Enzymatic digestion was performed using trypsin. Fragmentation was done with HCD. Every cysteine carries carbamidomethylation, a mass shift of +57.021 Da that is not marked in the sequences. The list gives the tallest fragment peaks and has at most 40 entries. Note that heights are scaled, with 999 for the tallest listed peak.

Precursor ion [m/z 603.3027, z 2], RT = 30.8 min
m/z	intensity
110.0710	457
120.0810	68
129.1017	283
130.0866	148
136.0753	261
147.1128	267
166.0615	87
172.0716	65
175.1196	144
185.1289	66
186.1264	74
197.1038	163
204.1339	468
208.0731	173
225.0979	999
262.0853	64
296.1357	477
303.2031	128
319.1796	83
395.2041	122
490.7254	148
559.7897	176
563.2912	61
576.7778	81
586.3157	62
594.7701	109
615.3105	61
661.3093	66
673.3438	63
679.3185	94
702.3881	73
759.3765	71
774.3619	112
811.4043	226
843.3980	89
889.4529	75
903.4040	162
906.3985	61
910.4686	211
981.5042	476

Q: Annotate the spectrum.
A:
ion	m/z
y1 +K	147.1128
y2 +G	204.1339
y3 +V	303.2031
y7	811.4043
y8 +V	910.4686
y9 +A	981.5042
y10++ +H	559.7897
b2 +SH	225.0979
b3 +A	296.1357
b4 +V	395.2041
b7 +TMF	774.3619
b8 +E	903.4040
y1-H2O	129.1017
y1-NH3	130.0866
a2	197.1038
immonium H	110.0710
immonium F	120.0810

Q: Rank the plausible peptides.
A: SHAVTMFEVGK - 99%